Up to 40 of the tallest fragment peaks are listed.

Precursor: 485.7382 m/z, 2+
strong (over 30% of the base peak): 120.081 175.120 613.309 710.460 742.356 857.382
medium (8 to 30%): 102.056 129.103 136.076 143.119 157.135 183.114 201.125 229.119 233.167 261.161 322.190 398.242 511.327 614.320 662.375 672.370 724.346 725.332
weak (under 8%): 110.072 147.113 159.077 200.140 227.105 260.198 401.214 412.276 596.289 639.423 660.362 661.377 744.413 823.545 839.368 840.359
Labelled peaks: 175.120 is y1 +R; 322.190 is y2 +F; 613.309 is y4 +QY; 742.356 is y5 +E; 857.382 is y6 +D; 229.119 is b2 +LD; 596.289 is y4-NH3; 724.346 is y5-H2O; 725.332 is y5-NH3; 839.368 is y6-H2O; 840.359 is y6-NH3; 201.125 is a2; 102.056 is imm E; 120.081 is imm F; 136.076 is imm Y
Sequences that fit: {"LDEQYFR": "99%"}
Modified residues: none | Formula: C44H63N11O14 | Calculated monoisotopic mass: 969.4556 Da | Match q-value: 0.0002 | Protein's organism: Acididesulfobacillus acetoxydans | Measured neutral mass: 969.462 Da | Order taken from the database: Q4-Y5

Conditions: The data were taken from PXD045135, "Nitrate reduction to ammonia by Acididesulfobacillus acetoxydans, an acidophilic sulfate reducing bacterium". Material from Acididesulfobacillus acetoxydans was analysed. Experimental condition: strain: DSM 29876; material: cells; medium: anoxic basal medium with glycerol and yeast extract; time: mid-exponential phase; treatment: nitrate as electron acceptor (20 mM nitrate). The proteins underwent trypsin digestion. Precursors were fragmented using HCD; instrument: Orbitrap Exploris 480.